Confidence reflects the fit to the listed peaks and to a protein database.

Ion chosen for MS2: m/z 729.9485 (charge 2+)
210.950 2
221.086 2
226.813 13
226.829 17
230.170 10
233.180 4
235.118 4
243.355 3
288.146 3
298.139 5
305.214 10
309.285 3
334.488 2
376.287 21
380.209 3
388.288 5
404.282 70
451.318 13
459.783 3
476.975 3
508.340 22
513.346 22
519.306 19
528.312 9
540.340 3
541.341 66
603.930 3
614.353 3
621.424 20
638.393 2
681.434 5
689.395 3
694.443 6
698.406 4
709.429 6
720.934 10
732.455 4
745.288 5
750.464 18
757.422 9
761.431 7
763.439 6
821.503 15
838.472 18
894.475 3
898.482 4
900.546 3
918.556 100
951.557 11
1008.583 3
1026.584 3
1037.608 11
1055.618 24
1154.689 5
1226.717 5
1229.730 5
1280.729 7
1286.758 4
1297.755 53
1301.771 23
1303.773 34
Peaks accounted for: {"y1 +K[TMTpro]": 451.318, "y2 +G": 508.340, "y3 +L": 621.424, "y4 +E": 750.464, "y5 +A": 821.503, "y6 +P": 918.556, "y6++": 459.783, "y7 +H": 1055.618, "y7++": 528.312, "b1 +[TMTpro]-V": 404.282, "b2 +H": 541.341, "b3 +P": 638.393, "b4 +A": 709.429, "b5 +E": 838.472, "b6 +L": 951.557, "b7 +G": 1008.583, "y4-H2O": 732.455, "y6-H2O": 900.546, "y7-H2O": 1037.608, "y7-H2O++": 519.306, "a1": 376.287, "a2": 513.346, "a4": 681.434, "HP internal": 235.118, "PAE internal": 298.139, "whole tag": 305.214}
Sequence: [TMTpro]-VHPAELGK[TMTpro] [confident, 99%]
Mods: a TMTpro tag on the N-terminus and a TMTpro tag on K8
Elemental formula: C54[13C]14H113N13[15N]4O17
Monoisotopic mass: 1457.8851 Da
Share of listed intensity explained: 65%
Bond coverage: 7 of 7
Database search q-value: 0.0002
Protein: Acetyl-CoA acyltransferase (Bd1835, Q6MM13)
Precursor neutral mass: 1457.882 Da
Stretches of unproven order: none

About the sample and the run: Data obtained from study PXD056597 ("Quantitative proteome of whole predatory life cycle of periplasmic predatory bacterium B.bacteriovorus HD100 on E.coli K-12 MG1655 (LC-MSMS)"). Taxonomy: Bdellovibrio bacteriovorus HD100. Experimental condition: strain: HD100 and K-12 MG1655; material: cell pellet; genotype: wild type; medium: Ca/HEPES buffer. The proteins had been digested by trypsin. Mass spectrometer: Orbitrap Fusion Lumos.